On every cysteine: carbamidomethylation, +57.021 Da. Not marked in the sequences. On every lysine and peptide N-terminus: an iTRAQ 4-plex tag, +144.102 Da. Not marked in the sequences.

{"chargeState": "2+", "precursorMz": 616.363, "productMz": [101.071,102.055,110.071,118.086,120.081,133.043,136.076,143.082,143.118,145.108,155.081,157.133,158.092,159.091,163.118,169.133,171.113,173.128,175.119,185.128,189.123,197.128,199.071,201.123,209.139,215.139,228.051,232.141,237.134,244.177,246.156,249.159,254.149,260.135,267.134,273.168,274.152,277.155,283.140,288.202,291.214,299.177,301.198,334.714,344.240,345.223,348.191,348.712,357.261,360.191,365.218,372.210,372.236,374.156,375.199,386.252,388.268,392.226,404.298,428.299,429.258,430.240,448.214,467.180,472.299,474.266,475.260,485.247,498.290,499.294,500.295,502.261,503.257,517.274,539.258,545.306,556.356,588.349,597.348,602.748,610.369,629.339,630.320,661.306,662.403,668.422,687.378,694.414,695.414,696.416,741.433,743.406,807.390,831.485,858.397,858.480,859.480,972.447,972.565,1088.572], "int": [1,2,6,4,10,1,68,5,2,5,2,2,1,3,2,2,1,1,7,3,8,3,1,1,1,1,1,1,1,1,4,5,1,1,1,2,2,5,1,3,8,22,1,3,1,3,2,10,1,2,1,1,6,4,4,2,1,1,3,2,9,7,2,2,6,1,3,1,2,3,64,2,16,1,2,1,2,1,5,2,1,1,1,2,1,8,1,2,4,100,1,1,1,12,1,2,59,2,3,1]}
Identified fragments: y(1) +V (118.086) | y(2) +A (189.123) | b(1) +V (244.177) | b(2) +G (301.198) | b(3) +A (372.236) | b(4) +G (429.258) | b(5) +A (500.295) | b(6) +P (597.348) | b(7) +V (696.416) | b(8) +Y (859.480) | b(9) +L (972.565) | y(2)-H2O (171.113) | a(3) (344.240) | a(5) (472.299) | a(7) (668.422) | a(8) (831.485) | internal AA (143.082) | internal LA-CO (157.133) | internal PV-CO (169.133) | internal LA (185.128) | internal PV (197.128) | internal YL-CO (249.159) | internal YL (277.155) | internal YLA (348.191) | internal PVY (360.191) | Imm-Y (136.076) | whole tag (145.108)
Leading candidate: VGAGAPVYLAAV, probability 0.99
PTMs: only the fixed ones; Calculated monoisotopic mass: 1230.7094 Da; Explained intensity: 67%; Bond coverage: 11 of 11; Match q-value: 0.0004; Precursor neutral mass: 1230.711 Da; Specificity: one end was not made by the enzyme; Residues the ladder does not order: none

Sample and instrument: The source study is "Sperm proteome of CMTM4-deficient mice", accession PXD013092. The biological material was derived from Mus musculus. Sample conditions: material: sperm; itraq mix: Cmtm4 knockout and wild type. The digestion used trypsin. Instrument | Q Exactive.